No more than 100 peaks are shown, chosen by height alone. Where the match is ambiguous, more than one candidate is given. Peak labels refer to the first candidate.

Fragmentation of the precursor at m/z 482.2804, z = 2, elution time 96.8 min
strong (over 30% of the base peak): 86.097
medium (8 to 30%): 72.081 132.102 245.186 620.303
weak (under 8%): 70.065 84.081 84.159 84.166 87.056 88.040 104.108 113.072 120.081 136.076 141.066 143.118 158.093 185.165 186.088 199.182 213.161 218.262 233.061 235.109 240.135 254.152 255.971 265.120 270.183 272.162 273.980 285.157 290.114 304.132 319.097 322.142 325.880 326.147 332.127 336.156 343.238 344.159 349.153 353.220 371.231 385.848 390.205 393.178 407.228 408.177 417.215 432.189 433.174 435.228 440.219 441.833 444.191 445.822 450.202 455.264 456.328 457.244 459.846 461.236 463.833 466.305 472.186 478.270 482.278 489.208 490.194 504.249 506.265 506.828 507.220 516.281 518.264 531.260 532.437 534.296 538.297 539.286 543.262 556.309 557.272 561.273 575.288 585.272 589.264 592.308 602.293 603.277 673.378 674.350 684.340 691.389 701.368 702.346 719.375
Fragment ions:
- y1+ +L, 132.102
- y2+ +L, 245.186
- b2+ +NA, 186.088
- b3+ +Y, 349.153
- b4+ +T, 450.202
- b5+ +G, 507.220
- b6+ +I, 620.303
- b7+ +V, 719.375
- b3-NH3+, 332.127
- b4-H2O+, 432.189
- b4-NH3+, 433.174
- b5-H2O+, 489.208
- b5-NH3+, 490.194
- b6-H2O+, 602.293
- b6-NH3+, 603.277
- b7-H2O+, 701.368
- b7-NH3+, 702.346
- a1+, 87.056
- a2+, 158.093
- a6+, 592.308
- precursor++, 482.278
- int. IV-CO, 185.165
- int. IV, 213.161
- int. AY, 235.109
- int. TGI-H2O, 254.152
- int. YT, 265.120
- int. GIV, 270.183
- int. TGI, 272.162
- int. YTG-H2O, 304.132
- int. YTG, 322.142
- int. AYT, 336.156
- int. TGIV, 371.231
- int. AYTG, 393.178
- int. YTGI, 435.228
- imm. V, 72.081
- imm. L/I, 86.097
- imm. Y, 136.076
Putative IDs:
  NAYTGIVLL [99%]
PTMs: none | Formula: C45H74N10O13 | Calculated monoisotopic mass: 962.5437 Da | Precursor error: +2.7 ppm | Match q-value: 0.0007 | Measured neutral mass: 962.546 Da

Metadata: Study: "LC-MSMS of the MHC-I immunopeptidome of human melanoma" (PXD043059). The biological source of the sample is Homo sapiens. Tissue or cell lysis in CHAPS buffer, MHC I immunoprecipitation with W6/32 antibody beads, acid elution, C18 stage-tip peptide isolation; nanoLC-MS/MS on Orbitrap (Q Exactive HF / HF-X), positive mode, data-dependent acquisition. Sample conditions: extract: MHC class I immunoprecipitated peptides. Enzyme: none (no digestion step).